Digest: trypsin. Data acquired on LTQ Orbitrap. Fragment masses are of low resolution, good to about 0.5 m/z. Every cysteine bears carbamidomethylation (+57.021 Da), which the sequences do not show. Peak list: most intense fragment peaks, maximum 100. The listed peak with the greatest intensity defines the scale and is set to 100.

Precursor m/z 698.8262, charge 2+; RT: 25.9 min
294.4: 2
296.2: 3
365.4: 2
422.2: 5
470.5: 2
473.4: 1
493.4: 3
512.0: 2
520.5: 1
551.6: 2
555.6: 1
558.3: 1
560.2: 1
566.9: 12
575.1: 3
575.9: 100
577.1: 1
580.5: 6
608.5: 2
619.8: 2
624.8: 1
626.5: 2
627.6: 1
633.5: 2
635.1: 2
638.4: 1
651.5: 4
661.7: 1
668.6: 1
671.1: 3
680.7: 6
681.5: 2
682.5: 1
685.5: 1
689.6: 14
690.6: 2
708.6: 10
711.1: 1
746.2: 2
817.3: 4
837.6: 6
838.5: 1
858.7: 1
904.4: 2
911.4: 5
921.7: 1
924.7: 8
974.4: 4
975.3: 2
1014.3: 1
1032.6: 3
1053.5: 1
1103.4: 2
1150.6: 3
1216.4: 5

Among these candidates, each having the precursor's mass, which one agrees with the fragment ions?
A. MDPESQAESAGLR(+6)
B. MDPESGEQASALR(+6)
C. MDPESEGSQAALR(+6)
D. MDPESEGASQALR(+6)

D

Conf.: firm, 99%
Interpreted peaks: 575.9 [y11++] | 566.9 [y11-H2O++] | 708.6 [y7+] | 924.7 [y9+] | 580.5 [y5+] | 837.6 [y8+] | 1216.4 [b12+] | 817.3 [b8+] | 651.5 [y6+] | 1150.6 [y11+] | 1032.6 [b10+] | 493.4 [y4+] | 1103.4 [b11+] | 904.4 [b9+] | 838.5 [y8+ M+1]